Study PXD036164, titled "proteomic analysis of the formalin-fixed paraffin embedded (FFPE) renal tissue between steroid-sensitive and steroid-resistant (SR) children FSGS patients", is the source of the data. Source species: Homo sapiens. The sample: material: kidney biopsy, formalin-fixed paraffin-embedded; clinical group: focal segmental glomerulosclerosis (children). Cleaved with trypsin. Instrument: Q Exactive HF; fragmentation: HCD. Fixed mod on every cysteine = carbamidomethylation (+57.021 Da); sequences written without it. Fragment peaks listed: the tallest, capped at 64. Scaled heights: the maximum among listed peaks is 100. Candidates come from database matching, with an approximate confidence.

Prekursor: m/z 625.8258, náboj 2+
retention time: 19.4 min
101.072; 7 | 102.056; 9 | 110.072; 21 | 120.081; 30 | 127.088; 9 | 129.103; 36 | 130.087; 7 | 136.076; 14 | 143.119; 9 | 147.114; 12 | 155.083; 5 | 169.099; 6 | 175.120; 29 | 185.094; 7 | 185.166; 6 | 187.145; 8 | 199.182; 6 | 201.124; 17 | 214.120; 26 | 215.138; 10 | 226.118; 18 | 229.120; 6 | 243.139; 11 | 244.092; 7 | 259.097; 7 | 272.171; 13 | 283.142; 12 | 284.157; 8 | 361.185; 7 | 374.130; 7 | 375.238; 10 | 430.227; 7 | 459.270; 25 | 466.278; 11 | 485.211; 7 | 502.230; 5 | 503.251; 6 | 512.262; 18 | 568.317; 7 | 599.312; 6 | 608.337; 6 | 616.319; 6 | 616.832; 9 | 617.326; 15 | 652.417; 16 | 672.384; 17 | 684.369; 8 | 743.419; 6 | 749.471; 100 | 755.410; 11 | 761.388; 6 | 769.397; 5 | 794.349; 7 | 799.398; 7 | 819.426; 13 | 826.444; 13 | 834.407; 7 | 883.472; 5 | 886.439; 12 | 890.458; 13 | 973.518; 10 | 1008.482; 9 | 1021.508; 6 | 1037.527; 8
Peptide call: VNFAM(ox)NVGK(fo)AR
Confidence in the match: 90%
Elemental formula: C53H87N17O16S | Theoretical neutral mass: 1249.6237 Da | Bond coverage: 7 of 10 | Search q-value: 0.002 | Residues the ladder does not order: V1-N2, N6-V7, G8-K9
Fragment annotation:
mz,ion
120.081,immonium F
175.120,y1
214.120,b2
459.270,y4
672.384,y6
890.458,y8
819.426,y7
1037.527,y9
361.185,b3
503.251,b9(2+)